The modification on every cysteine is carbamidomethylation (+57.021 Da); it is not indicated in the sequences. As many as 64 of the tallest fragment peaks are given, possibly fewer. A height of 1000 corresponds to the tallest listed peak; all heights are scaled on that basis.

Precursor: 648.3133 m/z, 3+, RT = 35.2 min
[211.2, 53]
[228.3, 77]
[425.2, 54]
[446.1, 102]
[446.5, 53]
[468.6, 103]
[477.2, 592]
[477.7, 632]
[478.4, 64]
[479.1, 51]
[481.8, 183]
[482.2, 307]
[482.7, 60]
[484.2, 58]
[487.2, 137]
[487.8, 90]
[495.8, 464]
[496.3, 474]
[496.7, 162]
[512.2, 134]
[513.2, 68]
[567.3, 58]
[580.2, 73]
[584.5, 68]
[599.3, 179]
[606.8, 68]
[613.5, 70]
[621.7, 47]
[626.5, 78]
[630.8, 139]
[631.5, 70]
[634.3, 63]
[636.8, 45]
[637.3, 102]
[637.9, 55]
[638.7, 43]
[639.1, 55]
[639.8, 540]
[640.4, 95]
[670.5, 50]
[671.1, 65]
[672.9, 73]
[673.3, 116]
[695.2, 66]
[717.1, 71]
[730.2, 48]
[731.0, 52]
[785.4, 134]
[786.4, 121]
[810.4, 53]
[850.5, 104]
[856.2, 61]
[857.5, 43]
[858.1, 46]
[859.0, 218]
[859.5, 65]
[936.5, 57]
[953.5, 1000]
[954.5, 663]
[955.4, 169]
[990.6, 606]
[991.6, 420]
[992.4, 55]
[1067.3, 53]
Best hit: VQQQAAHQVPADASSYSR
ID confidence: confident
Monoisotopic mass: 1941.9293 Da
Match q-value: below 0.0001
Precursor neutral mass: 1941.918 Da
Order not fixed by the main ion series: V1-Q2, Q3-Q8, P10-A11, Y16-R18
Assignments: 953.5 = y9; 954.5 = y9 M+1; 477.7 = y9(2+); 990.6 = b9; 495.8 = b9(2+); 991.6 = b9 M+1; 599.3 = y5; 512.2 = y4; 785.4 = y7; 673.3 = b13(2+); 446.1 = b8(2+); 637.3 = b12(2+); 228.3 = b2; 425.2 = y3; 211.2 = b2-NH3

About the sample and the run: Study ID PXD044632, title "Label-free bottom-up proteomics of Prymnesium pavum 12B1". The sample material stems from Prymnesium parvum. Conditions of this sample: strain: 12B1; material: lyophilized cell pellet; extract: tryptic peptides (urea/SDS lysate). Proteins were subjected to digestion with trypsin. Precursors were fragmented using CID; instrument: Orbitrap Fusion. Low-resolution MS/MS; allow 0.5 m/z on fragment masses.